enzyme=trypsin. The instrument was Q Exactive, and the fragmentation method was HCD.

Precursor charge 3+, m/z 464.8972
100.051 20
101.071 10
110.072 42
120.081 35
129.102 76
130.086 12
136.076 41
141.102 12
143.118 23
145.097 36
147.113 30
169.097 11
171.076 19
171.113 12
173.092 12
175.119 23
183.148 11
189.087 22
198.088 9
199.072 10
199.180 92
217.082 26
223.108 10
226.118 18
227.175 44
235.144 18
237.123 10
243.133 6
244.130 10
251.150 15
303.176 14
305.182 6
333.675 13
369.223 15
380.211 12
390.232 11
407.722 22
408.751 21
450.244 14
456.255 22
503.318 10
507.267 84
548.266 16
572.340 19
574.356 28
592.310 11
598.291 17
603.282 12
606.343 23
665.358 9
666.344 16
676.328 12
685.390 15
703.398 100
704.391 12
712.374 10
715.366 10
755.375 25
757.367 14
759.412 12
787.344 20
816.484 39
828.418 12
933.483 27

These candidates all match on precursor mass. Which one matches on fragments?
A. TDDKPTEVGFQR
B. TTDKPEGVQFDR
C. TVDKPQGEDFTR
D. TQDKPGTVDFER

(A)
Ion types: b and y; matched: 8 for A, 2 for B, 1 for C and 3 for D.

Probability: 99%
Fragment matches:
m/z 507.27: y4
m/z 120.08: imm F
m/z 933.48: y8
m/z 217.08: b2
m/z 606.34: y5
m/z 175.12: y1
m/z 189.09: a2
m/z 787.34: b7
m/z 450.24: y3
m/z 303.18: y2
m/z 101.07: imm Q
m/z 199.07: b2-H2O